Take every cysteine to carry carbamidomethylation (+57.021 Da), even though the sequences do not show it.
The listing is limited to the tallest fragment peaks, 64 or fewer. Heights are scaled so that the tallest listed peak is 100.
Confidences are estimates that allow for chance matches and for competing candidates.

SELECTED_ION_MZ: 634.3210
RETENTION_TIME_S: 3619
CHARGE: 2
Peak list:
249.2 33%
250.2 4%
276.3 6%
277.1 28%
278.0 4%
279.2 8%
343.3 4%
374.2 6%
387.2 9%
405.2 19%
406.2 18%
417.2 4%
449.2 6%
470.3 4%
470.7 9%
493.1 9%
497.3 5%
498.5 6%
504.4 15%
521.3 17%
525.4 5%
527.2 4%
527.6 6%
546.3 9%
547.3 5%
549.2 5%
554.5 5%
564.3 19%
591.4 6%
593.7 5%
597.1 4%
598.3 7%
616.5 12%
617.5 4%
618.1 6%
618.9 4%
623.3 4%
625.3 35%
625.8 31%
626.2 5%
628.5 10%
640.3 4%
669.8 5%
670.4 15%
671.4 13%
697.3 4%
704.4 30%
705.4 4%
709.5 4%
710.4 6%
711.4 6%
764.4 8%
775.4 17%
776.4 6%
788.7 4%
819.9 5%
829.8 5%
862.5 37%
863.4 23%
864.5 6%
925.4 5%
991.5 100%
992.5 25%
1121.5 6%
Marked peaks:
  991.5 y_9
  862.5 y_8
  625.3 precursor-H2O++
  249.2 a_2
  704.4 y_6
  277.1 b_2
  564.3 b_5
  405.2 y_3
  406.2 b_3
  775.4 y_7
  504.4 y_4
  546.3 b_5-H2O
  387.2 y_3-H2O
  493.1 b_4
  764.4 b_7
  1121.5 b_10
  276.3 y_2
  776.4 y_7 isotope
  705.4 y_6 isotope
  623.3 a_6
Best candidate: YLESASLVEEK
Reliability: 99%
Mods: none
Calculated mass: 1266.6343 Da
Mass error: -5.4 ppm
Share of listed intensity explained: 55%
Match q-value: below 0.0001
From protein: Uncharacterized protein (AB1Y20_002374, A0AB34J8S8)
Organism: Prymnesium parvum
Precursor neutral mass: 1266.627 Da

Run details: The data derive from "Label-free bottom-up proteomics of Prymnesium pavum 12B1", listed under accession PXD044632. This sample is of Prymnesium parvum origin. Experimental condition: strain: 12B1; material: lyophilized cell pellet; extract: tryptic peptides (urea/SDS lysate). Cleaved with trypsin. Instrument: Orbitrap Fusion (fragmentation by CID). Low-resolution MS/MS; allow 0.5 m/z on fragment masses.